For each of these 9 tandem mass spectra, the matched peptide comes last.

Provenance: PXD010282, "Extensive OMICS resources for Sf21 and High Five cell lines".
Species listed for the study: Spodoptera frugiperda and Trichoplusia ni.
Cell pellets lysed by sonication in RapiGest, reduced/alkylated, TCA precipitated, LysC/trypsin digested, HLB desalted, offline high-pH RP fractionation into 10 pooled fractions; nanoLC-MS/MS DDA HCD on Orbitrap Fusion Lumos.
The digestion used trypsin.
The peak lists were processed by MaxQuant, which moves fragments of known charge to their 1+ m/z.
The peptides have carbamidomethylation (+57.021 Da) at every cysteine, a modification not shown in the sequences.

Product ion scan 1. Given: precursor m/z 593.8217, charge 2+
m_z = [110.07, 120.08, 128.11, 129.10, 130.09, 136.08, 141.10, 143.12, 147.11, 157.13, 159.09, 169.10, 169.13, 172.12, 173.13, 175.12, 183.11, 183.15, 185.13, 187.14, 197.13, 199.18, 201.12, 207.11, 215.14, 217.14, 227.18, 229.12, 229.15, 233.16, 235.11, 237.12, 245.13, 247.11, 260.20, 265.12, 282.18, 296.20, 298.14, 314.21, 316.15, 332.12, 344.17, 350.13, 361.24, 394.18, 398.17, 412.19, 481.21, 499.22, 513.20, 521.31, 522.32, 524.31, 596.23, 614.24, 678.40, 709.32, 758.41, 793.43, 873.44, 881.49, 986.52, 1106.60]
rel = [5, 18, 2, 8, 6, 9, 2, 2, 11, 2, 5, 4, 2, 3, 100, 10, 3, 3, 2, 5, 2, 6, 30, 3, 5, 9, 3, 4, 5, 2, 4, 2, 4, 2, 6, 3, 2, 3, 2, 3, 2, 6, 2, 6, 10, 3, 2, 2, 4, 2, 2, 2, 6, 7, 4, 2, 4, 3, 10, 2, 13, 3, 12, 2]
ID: SLLDSFYTIK [99%]
Matched intensity: 76%; Neutral mass: 1185.629 Da
Annotation: 147.11: y1 | 260.20: y2 | 361.24: y3 | 524.31: y4 | 758.41: y6 | 873.44: y7 | 986.52: y8 | 201.12: b2 | 314.21: b3 | 129.10: y1-H2O | 130.09: y1-NH3 | 183.11: b2-H2O | 296.20: b3-H2O | 173.13: a2 | 187.14: internal TI-CO | 197.13: internal TI-H2O | 199.18: internal LL-CO | 207.11: internal SF-CO | 215.14: internal TI | 227.18: internal LL | 229.12: internal LD | 235.11: internal SF | 237.12: internal YT-CO | 247.11: internal YT-H2O | 265.12: internal YT | 298.14: internal LDS-H2O | 316.15: internal LDS | 332.12: internal DSF-H2O | 350.13: internal DSF | 394.18: internal FYT-H2O | 398.17: internal SFY | 412.19: internal FYT | 499.22: internal SFYT | 513.20: internal DSFY | 120.08: imm F | 136.08: imm Y

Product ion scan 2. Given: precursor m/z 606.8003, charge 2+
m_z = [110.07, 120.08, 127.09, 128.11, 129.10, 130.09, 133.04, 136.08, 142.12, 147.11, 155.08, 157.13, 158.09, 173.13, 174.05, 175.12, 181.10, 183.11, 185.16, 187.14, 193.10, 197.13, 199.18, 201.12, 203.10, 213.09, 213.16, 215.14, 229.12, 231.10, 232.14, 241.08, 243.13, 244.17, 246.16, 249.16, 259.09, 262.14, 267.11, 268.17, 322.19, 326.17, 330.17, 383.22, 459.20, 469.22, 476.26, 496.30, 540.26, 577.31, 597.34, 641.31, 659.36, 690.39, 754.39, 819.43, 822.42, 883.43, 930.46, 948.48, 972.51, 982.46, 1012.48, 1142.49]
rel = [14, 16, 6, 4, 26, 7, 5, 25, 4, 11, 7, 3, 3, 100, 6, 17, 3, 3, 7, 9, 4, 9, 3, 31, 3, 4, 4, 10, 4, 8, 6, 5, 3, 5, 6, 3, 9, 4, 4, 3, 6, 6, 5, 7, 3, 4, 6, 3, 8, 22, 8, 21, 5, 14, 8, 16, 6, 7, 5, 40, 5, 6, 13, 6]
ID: TVEEITAM[Oxidation]FR [99%]
Matched intensity: 54%; Neutral mass: 1211.586 Da
Annotation: 175.12: y1 | 322.19: y2 | 469.22: y3 | 540.26: y4 | 641.31: y5 | 754.39: y6 | 883.43: y7 | 1012.48: y8 | 201.12: b2 | 330.17: b3 | 459.20: b4 | 158.09: y1-NH3 | 476.26: y4-CH4SO | 577.31: y5-CH4SO | 690.39: y6-CH4SO | 819.43: y7-CH4SO | 948.48: y8-CH4SO | 183.11: b2-H2O | 173.13: a2 | 120.08: imm F

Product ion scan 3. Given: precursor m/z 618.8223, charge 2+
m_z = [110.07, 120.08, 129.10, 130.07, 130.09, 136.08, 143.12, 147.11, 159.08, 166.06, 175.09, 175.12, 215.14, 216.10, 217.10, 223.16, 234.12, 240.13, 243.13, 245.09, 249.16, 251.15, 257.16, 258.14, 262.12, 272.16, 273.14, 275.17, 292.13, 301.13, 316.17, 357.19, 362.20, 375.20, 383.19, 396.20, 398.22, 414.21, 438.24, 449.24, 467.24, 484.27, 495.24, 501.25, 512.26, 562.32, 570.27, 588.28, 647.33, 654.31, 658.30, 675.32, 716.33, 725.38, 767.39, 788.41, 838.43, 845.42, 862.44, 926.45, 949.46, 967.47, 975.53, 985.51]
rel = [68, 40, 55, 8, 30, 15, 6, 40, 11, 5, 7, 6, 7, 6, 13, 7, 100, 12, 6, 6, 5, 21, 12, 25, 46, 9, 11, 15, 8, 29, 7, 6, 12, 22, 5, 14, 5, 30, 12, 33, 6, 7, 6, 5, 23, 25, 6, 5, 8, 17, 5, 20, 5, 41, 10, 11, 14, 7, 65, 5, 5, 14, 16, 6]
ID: NFLHYISSQK [99%]
Matched intensity: 79%; Neutral mass: 1235.630 Da
Annotation: 147.11: y1 | 275.17: y2 | 362.20: y3 | 449.24: y4 | 562.32: y5 | 725.38: y6 | 862.44: y7 | 975.53: y8 | 262.12: b2 | 375.20: b3 | 512.26: b4 | 675.32: b5 | 788.41: b6 | 129.10: y1-H2O | 130.09: y1-NH3 | 257.16: y2-H2O | 258.14: y2-NH3 | 845.42: y7-NH3 | 245.09: b2-NH3 | 357.19: b3-H2O | 495.24: b4-NH3 | 658.30: b5-NH3 | 234.12: a2 | 484.27: a4 | 647.33: a5 | 216.10: internal SQ | 223.16: internal LH-CO | 251.15: internal LH | 273.14: internal HY-CO | 301.13: internal HY | 398.22: internal FLH | 414.21: internal LHY | 501.25: internal HYIS | 110.07: imm H | 120.08: imm F | 136.08: imm Y

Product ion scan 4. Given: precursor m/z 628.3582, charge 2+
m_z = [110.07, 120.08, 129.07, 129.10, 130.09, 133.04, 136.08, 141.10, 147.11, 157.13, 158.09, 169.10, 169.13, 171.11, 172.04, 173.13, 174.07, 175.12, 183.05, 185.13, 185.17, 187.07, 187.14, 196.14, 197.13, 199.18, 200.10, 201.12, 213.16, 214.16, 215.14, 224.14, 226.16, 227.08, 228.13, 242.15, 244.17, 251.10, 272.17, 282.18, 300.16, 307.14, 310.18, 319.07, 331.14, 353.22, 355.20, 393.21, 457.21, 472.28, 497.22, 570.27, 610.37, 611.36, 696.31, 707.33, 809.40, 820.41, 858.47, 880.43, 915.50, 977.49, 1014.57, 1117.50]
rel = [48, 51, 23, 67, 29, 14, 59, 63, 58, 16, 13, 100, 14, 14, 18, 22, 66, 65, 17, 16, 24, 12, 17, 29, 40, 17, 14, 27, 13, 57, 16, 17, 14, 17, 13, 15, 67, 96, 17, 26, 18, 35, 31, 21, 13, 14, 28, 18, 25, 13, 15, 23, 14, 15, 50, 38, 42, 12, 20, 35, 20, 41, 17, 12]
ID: QIVGCLIVEPK [99%]
Matched intensity: 23%; Neutral mass: 1254.702 Da
Annotation: 147.11: y1 | 244.17: y2 | 472.28: y4 | 858.47: y7 | 915.50: y8 | 1014.57: y9 | 242.15: b2 | 129.10: y1-H2O | 130.09: y1-NH3 | 226.16: y2-H2O | 355.20: y3-H2O | 224.14: b2-H2O | 214.16: a2 | 133.04: imm C(cam)

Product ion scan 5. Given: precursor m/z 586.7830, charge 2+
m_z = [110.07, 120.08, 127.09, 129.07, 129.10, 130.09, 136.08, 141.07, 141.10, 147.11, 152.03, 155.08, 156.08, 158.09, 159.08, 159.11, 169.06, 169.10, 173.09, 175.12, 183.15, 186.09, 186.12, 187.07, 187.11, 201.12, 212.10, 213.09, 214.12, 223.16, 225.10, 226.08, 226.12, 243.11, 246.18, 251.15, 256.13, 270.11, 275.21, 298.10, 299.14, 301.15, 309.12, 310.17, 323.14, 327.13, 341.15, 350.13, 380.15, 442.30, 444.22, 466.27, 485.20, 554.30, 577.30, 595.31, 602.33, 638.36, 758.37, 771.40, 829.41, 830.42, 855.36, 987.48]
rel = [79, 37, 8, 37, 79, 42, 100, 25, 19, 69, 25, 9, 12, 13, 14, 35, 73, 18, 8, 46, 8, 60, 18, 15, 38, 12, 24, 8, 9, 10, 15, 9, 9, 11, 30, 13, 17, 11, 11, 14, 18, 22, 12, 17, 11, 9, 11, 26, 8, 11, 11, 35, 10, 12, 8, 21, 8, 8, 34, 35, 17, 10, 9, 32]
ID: GQGTAYEGYVK [99%]
Matched intensity: 46%; Neutral mass: 1171.551 Da
Annotation: 147.11: y1 | 246.18: y2 | 466.27: y4 | 595.31: y5 | 758.37: y6 | 829.41: y7 | 987.48: y9 | 186.09: b2 | 243.11: b3 | 129.10: y1-H2O | 130.09: y1-NH3 | 577.30: y5-H2O | 169.06: b2-NH3 | 225.10: b3-H2O | 226.08: b3-NH3 | 327.13: b4-NH3 | 158.09: a2 | 350.13: internal YEG | 136.08: imm Y

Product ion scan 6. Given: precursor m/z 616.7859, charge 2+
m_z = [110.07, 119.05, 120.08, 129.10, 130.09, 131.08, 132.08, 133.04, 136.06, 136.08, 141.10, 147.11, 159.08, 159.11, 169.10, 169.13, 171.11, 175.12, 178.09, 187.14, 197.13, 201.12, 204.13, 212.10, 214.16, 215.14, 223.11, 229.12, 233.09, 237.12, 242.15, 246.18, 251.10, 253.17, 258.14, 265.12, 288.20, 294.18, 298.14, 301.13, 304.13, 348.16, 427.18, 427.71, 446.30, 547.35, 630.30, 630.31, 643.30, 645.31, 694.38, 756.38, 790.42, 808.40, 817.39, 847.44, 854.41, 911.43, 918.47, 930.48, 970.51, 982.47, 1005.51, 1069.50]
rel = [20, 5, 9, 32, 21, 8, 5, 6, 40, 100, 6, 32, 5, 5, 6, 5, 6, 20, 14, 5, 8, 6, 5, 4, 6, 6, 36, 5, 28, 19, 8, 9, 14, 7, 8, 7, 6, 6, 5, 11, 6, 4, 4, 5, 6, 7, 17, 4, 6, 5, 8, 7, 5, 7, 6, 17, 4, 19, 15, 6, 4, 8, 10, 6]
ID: YSAGCM[Oxidation]TSLVK [99%]
Matched intensity: 56%; Neutral mass: 1231.557 Da
Annotation: 147.11: y1 | 246.18: y2 | 446.30: y4 | 547.35: y5 | 694.38: y6 | 854.41: y7 | 427.71: y7++ | 911.43: y8 | 982.47: y9 | 1069.50: y10 | 251.10: b2 | 129.10: y1-H2O | 130.09: y1-NH3 | 790.42: y7-CH4SO | 847.44: y8-CH4SO | 918.47: y9-CH4SO | 1005.51: y10-CH4SO | 233.09: b2-H2O | 304.13: b3-H2O | 223.11: a2 | 131.08: internal SA-CO | 159.08: internal SA | 201.12: internal SL | 133.04: imm C(cam) | 136.08: imm Y

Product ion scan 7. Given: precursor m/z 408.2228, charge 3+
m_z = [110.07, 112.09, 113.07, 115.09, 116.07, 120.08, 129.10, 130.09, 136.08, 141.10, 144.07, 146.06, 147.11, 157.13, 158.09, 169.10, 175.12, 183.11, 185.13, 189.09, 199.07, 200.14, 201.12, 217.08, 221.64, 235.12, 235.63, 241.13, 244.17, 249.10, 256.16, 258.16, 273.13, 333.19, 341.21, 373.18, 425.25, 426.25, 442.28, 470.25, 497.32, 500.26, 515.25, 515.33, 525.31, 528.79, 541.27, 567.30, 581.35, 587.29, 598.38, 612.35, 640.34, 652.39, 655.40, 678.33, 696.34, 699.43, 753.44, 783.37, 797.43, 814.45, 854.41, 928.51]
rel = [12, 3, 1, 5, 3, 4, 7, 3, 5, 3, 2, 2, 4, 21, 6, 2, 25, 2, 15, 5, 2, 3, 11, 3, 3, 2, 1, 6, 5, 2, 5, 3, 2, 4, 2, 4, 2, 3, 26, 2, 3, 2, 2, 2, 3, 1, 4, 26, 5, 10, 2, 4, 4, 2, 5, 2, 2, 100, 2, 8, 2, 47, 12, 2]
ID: LAALASEPHSAR [99%]
Matched intensity: 31%; Neutral mass: 1221.647 Da
Annotation: 175.12: y1 | 333.19: y3 | 470.25: y4 | 235.63: y4++ | 567.30: y5 | 696.34: y6 | 783.37: y7 | 854.41: y8 | 185.13: b2 | 256.16: b3 | 158.09: y1-NH3 | 678.33: y6-H2O | 157.13: a2 | 110.07: imm H | 112.09: imm R-NH3

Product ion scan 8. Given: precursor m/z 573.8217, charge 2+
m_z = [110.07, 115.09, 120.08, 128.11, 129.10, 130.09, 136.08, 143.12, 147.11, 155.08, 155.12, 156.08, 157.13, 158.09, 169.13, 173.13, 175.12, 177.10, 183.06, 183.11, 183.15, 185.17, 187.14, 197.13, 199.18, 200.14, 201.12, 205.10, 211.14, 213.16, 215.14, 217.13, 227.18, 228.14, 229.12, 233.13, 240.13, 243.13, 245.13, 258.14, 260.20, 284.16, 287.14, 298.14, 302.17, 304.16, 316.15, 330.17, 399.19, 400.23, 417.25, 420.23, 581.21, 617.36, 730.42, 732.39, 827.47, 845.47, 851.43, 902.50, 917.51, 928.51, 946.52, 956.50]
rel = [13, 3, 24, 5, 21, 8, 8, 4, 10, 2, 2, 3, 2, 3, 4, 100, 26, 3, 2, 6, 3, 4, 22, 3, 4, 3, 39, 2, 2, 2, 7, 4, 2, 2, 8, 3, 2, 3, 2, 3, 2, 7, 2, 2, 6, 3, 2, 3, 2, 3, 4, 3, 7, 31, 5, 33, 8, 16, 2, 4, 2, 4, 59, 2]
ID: TVTLDSIIER [99%]
Matched intensity: 68%; Neutral mass: 1145.629 Da
Annotation: 175.12: y1 | 304.16: y2 | 417.25: y3 | 617.36: y5 | 732.39: y6 | 845.47: y7 | 946.52: y8 | 201.12: b2 | 302.17: b3 | 158.09: y1-NH3 | 287.14: y2-NH3 | 928.51: y8-H2O | 183.11: b2-H2O | 284.16: b3-H2O | 173.13: a2 | 187.14: internal TL-CO | 197.13: internal TL-H2O | 199.18: internal II-CO | 215.14: internal TL | 227.18: internal II | 229.12: internal LD | 243.13: internal IE | 298.14: internal LDS-H2O | 316.15: internal LDS | 330.17: internal TLD

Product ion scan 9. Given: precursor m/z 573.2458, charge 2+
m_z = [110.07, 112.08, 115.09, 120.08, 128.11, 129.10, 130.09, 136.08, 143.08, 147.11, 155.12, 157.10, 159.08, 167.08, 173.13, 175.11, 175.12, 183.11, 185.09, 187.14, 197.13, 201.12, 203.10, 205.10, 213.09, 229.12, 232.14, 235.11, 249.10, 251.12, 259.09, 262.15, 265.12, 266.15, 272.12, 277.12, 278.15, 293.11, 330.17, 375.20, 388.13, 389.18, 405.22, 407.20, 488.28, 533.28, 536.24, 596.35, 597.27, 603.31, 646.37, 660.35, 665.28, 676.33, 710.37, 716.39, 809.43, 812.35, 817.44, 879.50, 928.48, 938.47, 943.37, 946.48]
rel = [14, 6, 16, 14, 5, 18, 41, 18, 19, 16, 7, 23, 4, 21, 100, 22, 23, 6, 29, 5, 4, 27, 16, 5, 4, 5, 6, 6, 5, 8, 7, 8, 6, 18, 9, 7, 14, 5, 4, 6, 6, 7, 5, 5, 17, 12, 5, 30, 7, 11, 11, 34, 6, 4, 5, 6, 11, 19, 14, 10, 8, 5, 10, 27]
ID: TTMFEEEMK [99%]
Matched intensity: 26%; Neutral mass: 1144.477 Da
Annotation: 147.11: y1 | 278.15: y2 | 407.20: y3 | 536.24: y4 | 665.28: y5 | 812.35: y6 | 203.10: b2 | 129.10: y1-H2O | 130.09: y1-NH3 | 389.18: y3-H2O | 185.09: b2-H2O | 175.11: a2 | 388.13: internal EEE | 120.08: imm F